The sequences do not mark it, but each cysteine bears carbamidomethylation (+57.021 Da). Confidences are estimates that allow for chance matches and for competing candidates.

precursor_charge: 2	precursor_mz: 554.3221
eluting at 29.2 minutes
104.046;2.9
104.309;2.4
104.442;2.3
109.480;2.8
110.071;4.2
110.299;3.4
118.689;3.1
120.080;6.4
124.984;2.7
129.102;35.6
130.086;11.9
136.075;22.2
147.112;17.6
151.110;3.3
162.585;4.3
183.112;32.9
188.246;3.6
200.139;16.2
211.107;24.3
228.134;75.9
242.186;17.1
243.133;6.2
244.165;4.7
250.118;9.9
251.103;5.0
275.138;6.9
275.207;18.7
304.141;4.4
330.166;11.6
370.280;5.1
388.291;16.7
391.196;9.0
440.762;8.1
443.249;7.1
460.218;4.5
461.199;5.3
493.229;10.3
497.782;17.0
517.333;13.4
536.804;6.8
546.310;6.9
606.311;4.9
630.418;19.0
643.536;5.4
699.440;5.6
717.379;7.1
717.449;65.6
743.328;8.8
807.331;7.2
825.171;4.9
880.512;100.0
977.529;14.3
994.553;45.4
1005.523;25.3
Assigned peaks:
ion	m/z
y1-H2O	129.102
y1-NH3	130.086
imm(Y)	136.075
y1	147.112
a2	200.139
b2-NH3	211.107
b2	228.134
int(LK)	242.186
int(LE)	243.133
int(YS)	251.103
y2	275.207
int(SLE)	330.166
y3-H2O	370.280
y3	388.291
b3	391.196
y7^2+	440.762
int(SLEL)	443.249
b4-H2O	460.218
b4-NH3	461.199
int(YSLE)	493.229
y8^2+	497.782
y4	517.333
y5	630.418
y6-H2O	699.440
y6	717.449
y7	880.512
y8-NH3	977.529
y8	994.553
Proposed peptide: LNYSLELKK - 0.99
Modifications: none
Calculated monoisotopic mass: 1106.6336 Da
Precursor error: -3.5 ppm
Explained intensity: 77%
Backbone bonds with an ion: 8 of 8
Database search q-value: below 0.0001
From protein: Hypothetical lipoprotein (Fjoh_4206, A5FC53)
Measured neutral mass: 1106.630 Da

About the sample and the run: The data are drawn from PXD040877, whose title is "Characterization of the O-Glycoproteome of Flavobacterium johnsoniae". The sample was taken from Flavobacterium johnsoniae UW101. Digestion: trypsin. The mass spectrometer used for acquisition was Orbitrap Fusion Lumos.